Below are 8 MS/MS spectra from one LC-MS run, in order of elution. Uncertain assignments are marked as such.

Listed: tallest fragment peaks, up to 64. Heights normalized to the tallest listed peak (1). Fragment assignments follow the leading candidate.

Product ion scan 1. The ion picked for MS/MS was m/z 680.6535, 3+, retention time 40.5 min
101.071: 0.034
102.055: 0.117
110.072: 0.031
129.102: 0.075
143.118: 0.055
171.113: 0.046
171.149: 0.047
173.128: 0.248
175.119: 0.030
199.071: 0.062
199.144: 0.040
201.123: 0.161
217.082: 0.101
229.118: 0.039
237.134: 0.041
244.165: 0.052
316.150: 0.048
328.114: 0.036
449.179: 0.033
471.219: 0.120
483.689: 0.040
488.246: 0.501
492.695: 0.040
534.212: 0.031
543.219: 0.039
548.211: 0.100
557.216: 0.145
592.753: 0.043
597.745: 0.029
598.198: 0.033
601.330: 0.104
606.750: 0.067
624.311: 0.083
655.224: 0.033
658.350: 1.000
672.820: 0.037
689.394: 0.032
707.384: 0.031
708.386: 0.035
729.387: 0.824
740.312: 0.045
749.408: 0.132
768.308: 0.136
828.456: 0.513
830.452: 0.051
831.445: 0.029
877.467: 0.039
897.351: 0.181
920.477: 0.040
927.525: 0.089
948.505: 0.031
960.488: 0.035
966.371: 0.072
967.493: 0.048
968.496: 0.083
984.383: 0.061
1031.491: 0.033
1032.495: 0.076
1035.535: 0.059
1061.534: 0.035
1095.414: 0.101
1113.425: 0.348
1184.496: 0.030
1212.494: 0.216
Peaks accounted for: 488.246 = y4, 601.330 = y5, 658.350 = y6, 729.387 = y7, 828.456 = y8, 927.525 = y9, 598.198 = b5, 655.224 = b6, 328.114 = b6++, 768.308 = b7, 897.351 = b8, 449.179 = b8++, 984.383 = b9, 492.695 = b9++, 1113.425 = b10, 557.216 = b10++, 1212.494 = b11, 606.750 = b11++, 217.082 = y2-H2O, 471.219 = y4-NH3, 966.371 = b9-H2O, 483.689 = b9-H2O++, 1095.414 = b10-H2O, 548.211 = b10-H2O++, 597.745 = b11-H2O++, 740.312 = a7, 1184.496 = a11, 143.118 = internal-GI-CO, 171.113 = internal-GI, 171.149 = internal-VV-CO, 199.144 = internal-VV, 201.123 = internal-EV-CO, 229.118 = internal-EV, 316.150 = internal-SEV, 101.071 = imm(Q), 102.055 = imm(E), 110.072 = imm(H)
Ranking:
1) GQDHC(+57.02)GIESEVVAGIPRTD [0.99]
Molecular formula: C83H134N26O32S
Precursor mass error: +0.4 ppm
Taxon: Homo sapiens

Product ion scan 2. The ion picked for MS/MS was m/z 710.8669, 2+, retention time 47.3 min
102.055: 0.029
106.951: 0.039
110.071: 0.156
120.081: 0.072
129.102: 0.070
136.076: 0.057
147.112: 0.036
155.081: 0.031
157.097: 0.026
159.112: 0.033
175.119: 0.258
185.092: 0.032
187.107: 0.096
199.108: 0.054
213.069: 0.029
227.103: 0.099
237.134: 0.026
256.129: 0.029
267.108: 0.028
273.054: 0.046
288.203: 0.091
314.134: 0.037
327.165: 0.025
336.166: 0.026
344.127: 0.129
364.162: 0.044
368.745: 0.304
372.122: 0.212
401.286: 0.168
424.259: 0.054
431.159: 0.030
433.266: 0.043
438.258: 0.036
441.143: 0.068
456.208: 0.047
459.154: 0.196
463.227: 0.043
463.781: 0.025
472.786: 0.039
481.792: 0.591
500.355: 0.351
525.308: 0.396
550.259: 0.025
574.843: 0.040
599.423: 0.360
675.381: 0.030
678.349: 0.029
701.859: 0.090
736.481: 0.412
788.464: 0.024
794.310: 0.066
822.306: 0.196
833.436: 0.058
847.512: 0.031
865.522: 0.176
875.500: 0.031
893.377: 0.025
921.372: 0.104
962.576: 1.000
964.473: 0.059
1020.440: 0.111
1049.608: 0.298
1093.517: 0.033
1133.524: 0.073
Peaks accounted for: 175.119 = y1, 288.203 = y2, 401.286 = y3, 500.355 = y4, 599.423 = y5, 736.481 = y6, 368.745 = y6++, 865.522 = y7, 433.266 = y7++, 962.576 = y8, 481.792 = y8++, 1049.608 = y9, 525.308 = y9++, 574.843 = y10++, 273.054 = b2, 372.122 = b3, 459.154 = b4, 822.306 = b7, 921.372 = b8, 1020.440 = b9, 1133.524 = b10, 847.512 = y7-H2O, 424.259 = y7-H2O++, 472.786 = y8-H2O++, 441.143 = b4-H2O, 344.127 = a3, 431.159 = a4, 794.310 = a7, 893.377 = a8, 701.859 = prec-H2O++, 157.097 = internal-SP-CO, 159.112 = internal-VS-CO, 185.092 = internal-SP, 187.107 = internal-VS, 199.108 = internal-PE-CO, 227.103 = internal-PE, 237.134 = internal-HV, 267.108 = internal-EH, 314.134 = internal-SPE, 364.162 = internal-PEH, 463.227 = internal-PEHV, 675.381 = internal-PEHVVL, 102.055 = imm(E), 110.071 = imm(H)
Ranking:
1) C(+39.99)EVSPEHVVLLR [0.75]

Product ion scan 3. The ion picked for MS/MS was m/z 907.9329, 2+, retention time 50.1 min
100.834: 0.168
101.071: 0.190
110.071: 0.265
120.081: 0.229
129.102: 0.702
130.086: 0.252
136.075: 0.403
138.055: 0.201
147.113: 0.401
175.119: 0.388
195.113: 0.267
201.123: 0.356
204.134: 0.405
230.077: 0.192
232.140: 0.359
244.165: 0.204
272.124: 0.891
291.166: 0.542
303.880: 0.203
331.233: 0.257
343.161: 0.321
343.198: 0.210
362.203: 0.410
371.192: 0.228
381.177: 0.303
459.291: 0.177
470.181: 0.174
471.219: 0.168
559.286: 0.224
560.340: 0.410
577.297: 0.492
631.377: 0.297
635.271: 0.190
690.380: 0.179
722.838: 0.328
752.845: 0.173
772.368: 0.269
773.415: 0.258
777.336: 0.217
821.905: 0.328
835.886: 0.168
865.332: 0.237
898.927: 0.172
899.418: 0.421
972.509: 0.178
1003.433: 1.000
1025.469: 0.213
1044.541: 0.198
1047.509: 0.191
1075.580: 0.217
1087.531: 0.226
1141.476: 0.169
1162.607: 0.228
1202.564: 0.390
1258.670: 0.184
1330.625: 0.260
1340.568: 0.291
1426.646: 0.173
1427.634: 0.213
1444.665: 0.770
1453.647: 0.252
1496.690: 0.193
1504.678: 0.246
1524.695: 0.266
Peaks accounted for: 147.113 = y1, 204.134 = y2, 291.166 = y3, 362.203 = y4, 1202.564 = y11, 1330.625 = y12, 1444.665 = y13, 722.838 = y13++, 772.368 = y14++, 821.905 = y15++, 272.124 = b3, 371.192 = b4, 865.332 = b8, 1141.476 = b10, 1340.568 = b12, 1453.647 = b13, 1524.695 = b14, 129.102 = y1-H2O, 130.086 = y1-NH3, 1426.646 = y13-H2O, 1427.634 = y13-NH3, 343.198 = a4, 1496.690 = a14, 898.927 = prec-H2O++, 899.418 = prec-NH3++, 101.071 = imm(Q), 136.075 = imm(Y)
Ranking:
1) GDVVNQDDLYQALASGK, carrying a sodium ion in place of a proton (+21.982 Da) at an undetermined site [0.90]
Taxon: Homo sapiens

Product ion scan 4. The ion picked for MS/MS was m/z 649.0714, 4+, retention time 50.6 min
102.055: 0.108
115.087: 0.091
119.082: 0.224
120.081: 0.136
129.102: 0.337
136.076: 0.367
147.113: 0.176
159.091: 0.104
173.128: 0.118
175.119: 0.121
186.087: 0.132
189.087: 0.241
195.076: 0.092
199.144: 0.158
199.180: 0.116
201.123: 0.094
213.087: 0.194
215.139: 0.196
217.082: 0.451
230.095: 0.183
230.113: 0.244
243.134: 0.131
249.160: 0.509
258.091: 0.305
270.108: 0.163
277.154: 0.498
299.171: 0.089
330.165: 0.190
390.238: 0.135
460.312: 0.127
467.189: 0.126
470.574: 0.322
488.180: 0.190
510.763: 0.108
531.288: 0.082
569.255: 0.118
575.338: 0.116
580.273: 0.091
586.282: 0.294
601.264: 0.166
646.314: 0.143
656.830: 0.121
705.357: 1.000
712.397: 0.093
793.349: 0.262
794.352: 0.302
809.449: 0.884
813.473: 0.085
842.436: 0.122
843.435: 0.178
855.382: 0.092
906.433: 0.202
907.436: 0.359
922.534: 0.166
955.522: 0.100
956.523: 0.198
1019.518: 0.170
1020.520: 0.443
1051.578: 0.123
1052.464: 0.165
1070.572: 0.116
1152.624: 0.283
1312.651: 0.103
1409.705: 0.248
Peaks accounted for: 147.113 = y1, 460.312 = y4, 575.338 = y5, 712.397 = y6, 809.449 = y7, 922.534 = y8, 1051.578 = y9, 1152.624 = y10, 1312.651 = y11, 656.830 = y11++, 1409.705 = y12, 705.357 = y12++, 470.574 = y12+++, 217.082 = b2, 330.165 = b3, 586.282 = b6, 855.382 = b9, 129.102 = y1-H2O, 569.255 = b6-NH3, 1052.464 = b12-H2O, 189.087 = a2, 186.087 = internal-GAG, 270.108 = internal-PDG, 299.171 = internal-IAN, 488.180 = internal-PC(+57.02)TE, 601.264 = internal-PC(+57.02)TEL, 102.055 = imm(E)
Ranking:
1) SEIANAPDGAGSLPC(+57.02)TELPHDLSLK isolated at M+1 [0.99]
Molecular formula: C110H178N30O40S
Taxon: Homo sapiens

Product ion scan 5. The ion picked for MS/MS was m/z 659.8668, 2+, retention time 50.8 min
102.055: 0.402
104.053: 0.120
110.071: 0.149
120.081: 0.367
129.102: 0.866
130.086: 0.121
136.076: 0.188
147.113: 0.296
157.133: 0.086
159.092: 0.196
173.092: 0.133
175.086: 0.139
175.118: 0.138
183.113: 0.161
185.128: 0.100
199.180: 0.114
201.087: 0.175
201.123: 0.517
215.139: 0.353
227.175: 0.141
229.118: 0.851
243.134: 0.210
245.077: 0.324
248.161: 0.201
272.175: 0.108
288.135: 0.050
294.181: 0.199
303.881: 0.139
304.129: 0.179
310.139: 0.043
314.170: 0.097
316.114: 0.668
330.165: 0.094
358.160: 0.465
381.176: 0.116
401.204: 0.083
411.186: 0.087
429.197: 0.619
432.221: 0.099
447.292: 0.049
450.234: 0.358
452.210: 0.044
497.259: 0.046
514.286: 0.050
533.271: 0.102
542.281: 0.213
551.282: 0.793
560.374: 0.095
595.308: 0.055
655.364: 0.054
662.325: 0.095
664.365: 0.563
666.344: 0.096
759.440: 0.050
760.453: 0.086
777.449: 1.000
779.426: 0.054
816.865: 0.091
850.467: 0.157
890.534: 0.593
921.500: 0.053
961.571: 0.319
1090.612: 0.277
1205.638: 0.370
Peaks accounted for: 147.113 = y1, 248.161 = y2, 450.234 = y3, 551.282 = y4, 664.365 = y5, 777.449 = y6, 890.534 = y7, 961.571 = y8, 1090.612 = y9, 1205.638 = y10, 229.118 = b2, 358.160 = b3, 429.197 = b4, 542.281 = b5, 655.364 = b6, 129.102 = y1-H2O, 130.086 = y1-NH3, 432.221 = y3-H2O, 533.271 = y4-H2O, 759.440 = y6-H2O, 411.186 = b4-H2O, 201.123 = a2, 330.165 = a3, 401.204 = a4, 514.286 = a5, 157.133 = internal-AI-CO, 173.092 = internal-EA-CO, 185.128 = internal-AI, 199.180 = internal-IL-CO, 201.087 = internal-EA, 215.139 = internal-IT, 227.175 = internal-IL, 245.077 = internal-DE, 304.129 = internal-TW(+15.99), 314.170 = internal-EAI, 316.114 = internal-DEA, 102.055 = imm(E), 159.092 = imm(W)
Ranking:
1) IDEAILITW(+15.99)TK [0.90]
Molecular formula: C61H99N13O19
Precursor mass error: +0.8 ppm
Taxon: Homo sapiens

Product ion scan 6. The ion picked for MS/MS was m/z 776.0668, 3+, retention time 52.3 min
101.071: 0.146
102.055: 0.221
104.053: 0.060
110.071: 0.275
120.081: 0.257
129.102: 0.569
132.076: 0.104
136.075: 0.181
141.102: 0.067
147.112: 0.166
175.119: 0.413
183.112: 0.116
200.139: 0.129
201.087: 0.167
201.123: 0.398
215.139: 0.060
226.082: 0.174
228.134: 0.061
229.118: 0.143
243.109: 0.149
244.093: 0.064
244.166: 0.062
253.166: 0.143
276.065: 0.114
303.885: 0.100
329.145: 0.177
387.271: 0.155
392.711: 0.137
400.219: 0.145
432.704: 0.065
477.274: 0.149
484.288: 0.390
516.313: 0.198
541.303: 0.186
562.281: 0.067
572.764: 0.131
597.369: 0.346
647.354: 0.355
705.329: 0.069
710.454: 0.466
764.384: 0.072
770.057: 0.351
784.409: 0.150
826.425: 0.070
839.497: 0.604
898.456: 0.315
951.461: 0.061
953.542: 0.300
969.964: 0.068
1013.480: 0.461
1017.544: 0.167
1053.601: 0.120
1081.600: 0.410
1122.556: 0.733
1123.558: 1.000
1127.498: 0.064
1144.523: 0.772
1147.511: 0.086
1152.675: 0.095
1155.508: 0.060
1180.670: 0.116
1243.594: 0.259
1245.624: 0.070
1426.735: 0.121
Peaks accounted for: 175.119 = y1, 387.271 = y3, 516.313 = y4, 647.354 = y5, 784.409 = y6, 392.711 = y6++, 898.456 = y7, 1013.480 = y8, 1144.523 = y9, 572.764 = y9++, 1243.594 = y10, 484.288 = b4, 597.369 = b5, 710.454 = b6, 839.497 = b7, 953.542 = b8, 477.274 = b8++, 1081.600 = b9, 541.303 = b9++, 1180.670 = b10, 1426.735 = b12, 1127.498 = y9-NH3, 969.964 = y16-NH3++, 253.166 = b2-NH3, 1053.601 = a9, 1152.675 = a10, 200.139 = internal-QV-CO, 201.123 = internal-DI-CO, 226.082 = internal-EN-H2O, 228.134 = internal-QV, 229.118 = internal-DI, 243.109 = internal-NQ, 244.093 = internal-EN, 101.071 = imm(Q), 102.055 = imm(E), 104.053 = imm(M), 110.071 = imm(H)
Ranking:
1) IRVDILENQVMDNHMELVR isolated at M+2 [0.99]
Molecular formula: C98H166N30O31S2
Taxon: Homo sapiens

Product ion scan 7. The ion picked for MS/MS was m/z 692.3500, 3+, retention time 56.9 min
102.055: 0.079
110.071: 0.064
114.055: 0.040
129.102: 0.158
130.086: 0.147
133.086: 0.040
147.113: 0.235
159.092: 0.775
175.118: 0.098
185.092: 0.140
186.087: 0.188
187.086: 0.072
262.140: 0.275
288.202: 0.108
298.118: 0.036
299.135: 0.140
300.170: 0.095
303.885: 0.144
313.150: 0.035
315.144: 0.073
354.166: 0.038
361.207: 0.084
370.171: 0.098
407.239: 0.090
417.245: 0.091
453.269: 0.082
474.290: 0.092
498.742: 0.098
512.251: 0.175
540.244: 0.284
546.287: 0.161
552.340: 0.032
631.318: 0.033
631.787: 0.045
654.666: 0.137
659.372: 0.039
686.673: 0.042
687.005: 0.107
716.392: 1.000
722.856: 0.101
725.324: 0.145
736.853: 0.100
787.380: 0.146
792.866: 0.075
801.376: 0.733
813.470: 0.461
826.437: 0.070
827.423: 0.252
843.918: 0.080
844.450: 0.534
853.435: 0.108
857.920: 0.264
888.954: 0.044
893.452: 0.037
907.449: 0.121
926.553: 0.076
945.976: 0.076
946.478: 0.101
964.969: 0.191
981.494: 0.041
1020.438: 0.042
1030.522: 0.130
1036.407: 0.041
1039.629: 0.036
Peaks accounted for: 147.113 = y1, 262.140 = y2, 361.207 = y3, 474.290 = y4, 813.470 = y7, 407.239 = y7++, 926.553 = y8, 1039.629 = y9, 1036.407 = b10, 129.102 = y1-H2O, 130.086 = y1-NH3, 512.251 = b6-H2O, 686.673 = prec-NH3+++, 313.150 = internal-TNP, 453.269 = internal-LPLE, 552.340 = internal-PLELV, 102.055 = imm(E)
Ranking:
1) AANATTNPS(+79.97)QLLPLELVDK [0.40]
2) AANAT(+79.97)TNPSQLLPLELVDK [0.20]
3) AANATT(+79.97)NPSQLLPLELVDK [0.20]
These differ only in where the modification sits.

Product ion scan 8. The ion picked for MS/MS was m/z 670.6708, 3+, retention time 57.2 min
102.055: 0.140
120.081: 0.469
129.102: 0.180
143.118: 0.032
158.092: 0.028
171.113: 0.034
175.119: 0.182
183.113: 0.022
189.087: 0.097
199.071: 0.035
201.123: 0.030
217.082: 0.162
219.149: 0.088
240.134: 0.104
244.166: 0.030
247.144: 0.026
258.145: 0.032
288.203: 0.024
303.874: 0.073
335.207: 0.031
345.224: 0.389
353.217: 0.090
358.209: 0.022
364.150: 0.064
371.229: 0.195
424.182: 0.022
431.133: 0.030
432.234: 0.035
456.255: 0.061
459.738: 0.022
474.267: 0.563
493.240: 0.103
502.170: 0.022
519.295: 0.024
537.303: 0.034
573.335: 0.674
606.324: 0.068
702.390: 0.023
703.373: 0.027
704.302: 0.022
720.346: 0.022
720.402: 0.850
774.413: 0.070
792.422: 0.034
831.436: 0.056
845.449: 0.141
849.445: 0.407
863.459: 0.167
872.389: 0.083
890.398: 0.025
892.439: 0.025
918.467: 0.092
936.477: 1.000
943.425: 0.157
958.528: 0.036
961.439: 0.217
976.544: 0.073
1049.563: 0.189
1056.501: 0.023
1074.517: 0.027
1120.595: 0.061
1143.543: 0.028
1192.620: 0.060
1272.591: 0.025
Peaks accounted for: 175.119 = y1, 288.203 = y2, 345.224 = y3, 474.267 = y4, 573.335 = y5, 720.402 = y6, 849.445 = y7, 936.477 = y8, 1049.563 = y9, 1120.595 = y10, 258.145 = b2, 371.229 = b3, 890.398 = b8, 961.439 = b9, 1074.517 = b10, 158.092 = y1-NH3, 456.255 = y4-H2O, 702.390 = y6-H2O, 703.373 = y6-NH3, 831.436 = y7-H2O, 918.467 = y8-H2O, 459.738 = y8-H2O++, 240.134 = b2-H2O, 353.217 = b3-H2O, 537.303 = b5-H3PO4, 792.422 = b8-H3PO4, 872.389 = b8-H2O, 863.459 = b9-H3PO4, 943.425 = b9-H2O, 432.234 = b9-H3PO4++, 976.544 = b10-H3PO4, 1143.543 = b11-H2O, 1192.620 = b12-H3PO4, 1272.591 = b12-H2O, 102.055 = a1, 143.118 = internal-GL-CO, 171.113 = internal-GL, 183.113 = internal-LS-H2O, 189.087 = internal-SE-CO, 199.071 = internal-SE-H2O, 201.123 = internal-LS, 217.082 = internal-SE, 219.149 = internal-FV-CO, 247.144 = internal-FV, 364.150 = internal-SEF, 120.081 = imm(F)
Ranking:
1) EKLPS(+79.97)PSAALSEFVEGLR [0.90]
Molecular formula: C86H141N22O31P
Precursor mass error: +1.7 ppm
Taxon: Homo sapiens

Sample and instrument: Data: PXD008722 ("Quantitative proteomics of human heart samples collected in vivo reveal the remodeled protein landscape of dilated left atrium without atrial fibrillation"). The origin of the sample is Homo sapiens. Tissue homogenized, TCA precipitated, reduced/alkylated, Lys-C/trypsin in-solution digest, C18 SepPak desalting, high-pH reversed-phase prefractionation into 12 fractions; nano-LC C18 1 h gradient, Q Exactive HF, positive ESI, data-dependent Top12 HCD. Recorded for this sample: material: right atrium biopsy; clinical group: mitral valve regurgitation; fraction: 10. The proteins had been digested by trypsin. MS2 fragmentation method: HCD.